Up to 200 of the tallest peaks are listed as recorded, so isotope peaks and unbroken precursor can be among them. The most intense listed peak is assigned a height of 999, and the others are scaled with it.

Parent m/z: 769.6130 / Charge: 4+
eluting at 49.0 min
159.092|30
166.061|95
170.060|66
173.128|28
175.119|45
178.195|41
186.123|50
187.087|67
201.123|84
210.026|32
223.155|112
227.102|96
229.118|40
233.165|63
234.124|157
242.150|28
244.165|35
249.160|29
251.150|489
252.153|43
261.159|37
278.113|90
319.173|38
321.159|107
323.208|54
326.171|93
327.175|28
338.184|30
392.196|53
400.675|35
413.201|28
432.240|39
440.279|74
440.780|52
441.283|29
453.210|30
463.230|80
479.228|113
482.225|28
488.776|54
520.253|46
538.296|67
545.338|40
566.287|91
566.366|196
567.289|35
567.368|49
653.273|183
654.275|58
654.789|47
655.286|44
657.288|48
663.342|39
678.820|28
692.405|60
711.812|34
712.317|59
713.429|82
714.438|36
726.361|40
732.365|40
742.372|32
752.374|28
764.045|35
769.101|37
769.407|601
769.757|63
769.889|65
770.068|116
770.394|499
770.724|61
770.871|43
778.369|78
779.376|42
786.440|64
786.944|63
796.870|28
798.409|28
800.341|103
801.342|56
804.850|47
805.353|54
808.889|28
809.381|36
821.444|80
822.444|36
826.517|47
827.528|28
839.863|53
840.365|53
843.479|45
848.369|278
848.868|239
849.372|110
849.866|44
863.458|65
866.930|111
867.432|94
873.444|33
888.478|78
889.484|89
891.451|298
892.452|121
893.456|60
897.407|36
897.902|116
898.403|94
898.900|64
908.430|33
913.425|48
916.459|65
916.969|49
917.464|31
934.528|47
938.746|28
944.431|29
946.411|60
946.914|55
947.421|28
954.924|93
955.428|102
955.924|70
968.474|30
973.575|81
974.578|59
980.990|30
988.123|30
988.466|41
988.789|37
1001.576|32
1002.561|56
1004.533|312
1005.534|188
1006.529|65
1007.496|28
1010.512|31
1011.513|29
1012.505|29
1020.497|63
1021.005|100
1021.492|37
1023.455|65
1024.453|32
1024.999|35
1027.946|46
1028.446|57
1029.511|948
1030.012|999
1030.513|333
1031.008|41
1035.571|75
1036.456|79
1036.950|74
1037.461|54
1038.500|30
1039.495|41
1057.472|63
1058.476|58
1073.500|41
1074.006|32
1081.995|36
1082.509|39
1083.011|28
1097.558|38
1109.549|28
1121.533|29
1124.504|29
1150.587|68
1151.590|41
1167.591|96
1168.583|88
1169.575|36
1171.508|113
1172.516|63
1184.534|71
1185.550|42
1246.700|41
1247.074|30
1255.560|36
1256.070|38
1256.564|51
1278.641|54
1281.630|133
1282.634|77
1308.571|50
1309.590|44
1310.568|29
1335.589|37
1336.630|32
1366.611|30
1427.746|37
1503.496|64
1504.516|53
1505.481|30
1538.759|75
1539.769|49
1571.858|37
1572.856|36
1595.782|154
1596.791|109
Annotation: 1171.508 -> y(10); 1308.571 -> y(11); 654.789 -> y(11)++; 711.812 -> y(12)++; 804.850 -> y(13)++; 848.369 -> y(14)++; 897.902 -> y(15)++; 954.924 -> y(16)++; 1036.456 -> y(17)++; 1255.560 -> y(21)++; 988.123 -> y(25)+++; 229.118 -> b(2); 566.287 -> b(5); 663.342 -> b(6); 778.369 -> b(7); 891.451 -> b(8); 1004.533 -> b(9); 1167.591 -> b(10); 1281.630 -> b(11); 1038.500 -> b(18)++; 1081.995 -> b(19)++; 946.411 -> y(16)-NH3++; 1027.946 -> y(17)-NH3++; 873.444 -> b(8)-H2O; 1029.511 -> b(18)-H2O++; 1073.500 -> b(19)-NH3++; 201.123 -> a(2); 538.296 -> a(5); 863.458 -> a(8); 326.171 -> int(PDL); 338.184 -> int(SLH); 453.210 -> int(DSLH); 463.230 -> int(LHPD); 159.092 -> Imm-W; 327.175 -> int(PDL) iso1; 567.289 -> b(5) iso1; 655.286 -> y(11)++ iso1; 779.376 -> b(7) iso1; 805.353 -> y(13)++ iso1; 848.868 -> y(14)++ iso1; 849.372 -> y(14)++ iso2; 892.452 -> b(8) iso1; 893.456 -> b(8) iso2; 898.403 -> y(15)++ iso1; 898.900 -> y(15)++ iso2; 946.914 -> y(16)-NH3++ iso1; 947.421 -> y(16)-NH3++ iso2; 955.428 -> y(16)++ iso1; 955.924 -> y(16)++ iso2; 988.466 -> y(25)+++ iso1; 1005.534 -> b(9) iso1; 1006.529 -> b(9) iso2; 1028.446 -> y(17)-NH3++ iso1; 1030.012 -> b(18)-H2O++ iso1; 1030.513 -> b(18)-H2O++ iso2; 1031.008 -> b(18)-H2O++ iso3; 1036.950 -> y(17)++ iso1; 1074.006 -> b(19)-NH3++ iso1; 1172.516 -> y(10) iso1; 1256.070 -> y(21)++ iso1; 1256.564 -> y(21)++ iso2; 1282.634 -> b(11) iso1
Shortlist: {"LDSLHPDLIYNVSWNHNGSLFC[Carbamidomethyl]SAC[Carbamidomethyl]K[Formyl]": "70%", "LDSLHPDLIYNVSWNHNGS[Formyl]LFC[Carbamidomethyl]SAC[Carbamidomethyl]K": "10%", "LDSLHPDLIYNVSWNHNGSLFC[Carbamidomethyl]S[Formyl]AC[Carbamidomethyl]K": "5%", "something unlisted": "15%"}
Localization is not certain.
Observed mass: 3074.423 Da

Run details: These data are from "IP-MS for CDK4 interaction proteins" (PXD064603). The sample was obtained from Homo sapiens. Experimental condition: strain: HEK-293T; material: cells; genotype: Flag empty vector; treatment: anti-Flag immunoprecipitation; time: 48 h after transfection; extract: Flag M2-agarose pull-down, SDS-PAGE. Proteins were digested with trypsin. MS instrument: Orbitrap Fusion Lumos | fragmentation: HCD.